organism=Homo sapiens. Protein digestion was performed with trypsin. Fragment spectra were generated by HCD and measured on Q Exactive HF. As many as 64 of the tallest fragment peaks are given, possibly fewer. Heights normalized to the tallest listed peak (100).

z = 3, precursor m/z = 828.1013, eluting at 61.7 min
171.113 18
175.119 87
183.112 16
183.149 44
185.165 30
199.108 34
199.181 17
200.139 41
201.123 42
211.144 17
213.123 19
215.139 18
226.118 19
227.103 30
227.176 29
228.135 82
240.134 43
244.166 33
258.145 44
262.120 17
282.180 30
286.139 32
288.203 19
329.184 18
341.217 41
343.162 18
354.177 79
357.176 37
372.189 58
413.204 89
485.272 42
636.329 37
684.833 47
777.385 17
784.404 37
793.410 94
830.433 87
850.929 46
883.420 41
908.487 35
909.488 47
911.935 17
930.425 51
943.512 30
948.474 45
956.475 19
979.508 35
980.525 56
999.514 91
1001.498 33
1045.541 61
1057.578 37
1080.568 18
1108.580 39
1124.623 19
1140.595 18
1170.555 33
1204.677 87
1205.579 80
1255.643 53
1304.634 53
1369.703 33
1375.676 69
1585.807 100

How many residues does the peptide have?
21 amino acid residues.

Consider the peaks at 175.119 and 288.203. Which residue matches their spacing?
A gap of 113.084 fits leucine or isoleucine (L/I), residue mass 113.084.

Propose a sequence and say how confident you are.
  [+57.0215]-LSNLPTVDPIAVC[+57.0215]HELYNTIR: fairly high

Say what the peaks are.
1585.81: y13
793.41: y13(2+)
999.51: y17(2+)
413.20: int. PTVD
175.12: y1
1205.58: y9
354.18: b3-H2O
1375.68: y11
1045.54: y8
372.19: b3
1304.63: y10
850.93: y14(2+)
258.15: b2
240.13: b2-H2O
485.27: b4
784.40: y13-H2O(2+)
908.49: y7
282.18: int. PIA
288.20: y2
171.11: b1
329.18: int. NTI